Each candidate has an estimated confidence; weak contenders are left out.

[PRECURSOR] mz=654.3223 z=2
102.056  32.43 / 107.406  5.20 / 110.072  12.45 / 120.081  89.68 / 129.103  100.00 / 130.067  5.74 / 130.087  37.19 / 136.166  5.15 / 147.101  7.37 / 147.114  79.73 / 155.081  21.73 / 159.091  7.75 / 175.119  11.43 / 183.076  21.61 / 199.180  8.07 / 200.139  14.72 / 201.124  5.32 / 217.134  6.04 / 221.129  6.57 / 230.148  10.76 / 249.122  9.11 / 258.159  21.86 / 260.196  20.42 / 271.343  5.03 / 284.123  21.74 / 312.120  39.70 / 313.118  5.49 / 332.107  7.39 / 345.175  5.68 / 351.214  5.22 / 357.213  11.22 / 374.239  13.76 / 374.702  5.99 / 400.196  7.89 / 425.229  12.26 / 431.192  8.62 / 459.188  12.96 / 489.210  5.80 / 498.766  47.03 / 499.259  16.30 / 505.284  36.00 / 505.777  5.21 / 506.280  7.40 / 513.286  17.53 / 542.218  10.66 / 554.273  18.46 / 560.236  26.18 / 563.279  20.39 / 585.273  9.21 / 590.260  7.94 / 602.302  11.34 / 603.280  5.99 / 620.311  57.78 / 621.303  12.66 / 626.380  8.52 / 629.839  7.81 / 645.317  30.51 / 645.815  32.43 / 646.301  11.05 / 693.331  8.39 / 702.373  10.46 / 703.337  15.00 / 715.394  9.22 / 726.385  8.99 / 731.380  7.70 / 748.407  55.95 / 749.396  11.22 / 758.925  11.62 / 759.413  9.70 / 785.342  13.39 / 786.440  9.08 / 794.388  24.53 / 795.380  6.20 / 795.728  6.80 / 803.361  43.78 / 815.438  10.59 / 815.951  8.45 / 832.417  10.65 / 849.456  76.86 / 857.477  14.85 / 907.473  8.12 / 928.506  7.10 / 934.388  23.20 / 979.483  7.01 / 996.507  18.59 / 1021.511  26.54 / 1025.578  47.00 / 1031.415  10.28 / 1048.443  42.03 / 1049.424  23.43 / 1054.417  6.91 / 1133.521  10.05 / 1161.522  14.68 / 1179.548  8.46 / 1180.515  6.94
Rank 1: [-17.0265]-QAEFTKDMNLK
Posterior probability: 0.99
Intensity explained: 68%
Protein match: Flotillin, C-terminal domain protein (DEACI_0823, A0A8S0WWC2)
Residues: 244-254
Species: Acididesulfobacillus acetoxydans
Order taken from the database: Q1-A2
Peak annotations: y1 (147.11) | y2 (260.20) | y3 (374.24) | y4 (505.28) | y5 (620.31) | y6 (748.41) | y6²⁺ (374.70) | y7 (849.46) | y7²⁺ (425.23) | y8 (996.51) | y8²⁺ (498.77) | y9²⁺ (563.28) | b2 (183.08) | b3 (312.12) | b4 (459.19) | b5 (560.24) | b7 (803.36) | b8 (934.39) | b9 (1048.44) | b10 (1161.52) | y1-H2O (129.10) | y1-NH3 (130.09) | y3-NH3 (357.21) | y5-H2O (602.30) | y5-NH3 (603.28) | y6-NH3 (731.38) | y7-NH3 (832.42) | y8-NH3 (979.48) | y9-H2O²⁺ (554.27) | b5-H2O (542.22) | b7-H2O (785.34) | b9-NH3 (1031.42) | a2 (155.08) | a3 (284.12) | a4 (431.19) | precursor-H2O²⁺ (645.32) | precursor-NH3²⁺ (645.82) | int(FT-CO) (221.13) | int(FT) (249.12) | int(TKD) (345.18) | int(KDMN) (489.21) | Imm-E (102.06) | Imm-F (120.08)

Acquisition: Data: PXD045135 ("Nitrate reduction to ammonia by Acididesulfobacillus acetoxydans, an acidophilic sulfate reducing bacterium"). The sample is from Acididesulfobacillus acetoxydans. Sample conditions: strain: DSM 29876; material: cells; medium: anoxic basal medium with glycerol and yeast extract; time: mid-exponential phase; treatment: sulfate as electron acceptor (20 mM sulfate). Cleavage enzyme: trypsin. Instrument: Orbitrap Exploris 480, HCD.